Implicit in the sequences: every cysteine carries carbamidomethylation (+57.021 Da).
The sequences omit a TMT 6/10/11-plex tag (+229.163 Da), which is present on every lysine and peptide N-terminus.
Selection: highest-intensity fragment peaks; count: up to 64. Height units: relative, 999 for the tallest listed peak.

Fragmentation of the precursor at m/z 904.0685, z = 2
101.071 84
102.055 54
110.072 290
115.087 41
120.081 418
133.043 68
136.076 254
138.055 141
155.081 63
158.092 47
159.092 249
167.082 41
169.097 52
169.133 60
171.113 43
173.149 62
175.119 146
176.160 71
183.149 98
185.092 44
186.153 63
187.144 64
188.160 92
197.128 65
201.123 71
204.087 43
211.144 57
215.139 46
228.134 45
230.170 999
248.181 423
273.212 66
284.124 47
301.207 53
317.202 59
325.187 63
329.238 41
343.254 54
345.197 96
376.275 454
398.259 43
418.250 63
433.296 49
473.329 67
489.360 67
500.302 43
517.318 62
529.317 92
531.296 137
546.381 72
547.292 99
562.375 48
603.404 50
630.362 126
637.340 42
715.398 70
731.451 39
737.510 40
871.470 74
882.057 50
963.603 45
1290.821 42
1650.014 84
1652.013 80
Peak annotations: 376.275: y1 +K, 489.360: y2 +I, 963.603: y6, 1290.821: y9 +LTI, 317.202: b1 +S, 418.250: b2 +T, 517.318: b3 +V, 731.451: b5 +LT, 230.170: cleaved tag
Rank 1: STVLTIPEIIIK and a sodium ion in place of a proton (+21.982 Da), position not fixed by the fragments - uncertain
Precursor neutral mass: 1806.122 Da

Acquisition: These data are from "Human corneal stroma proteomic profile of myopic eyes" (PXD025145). The origin of the sample is Homo sapiens. Recorded for this sample: run type: fraction series; material: corneal stroma tissue (surgical lenticule); clinical group: myopia; tmt channels: low myopia (3 pools) and high myopia (3 pools); fraction: fraction 14. Cleavage enzyme: trypsin. Spectra were recorded on Q Exactive using HCD fragmentation.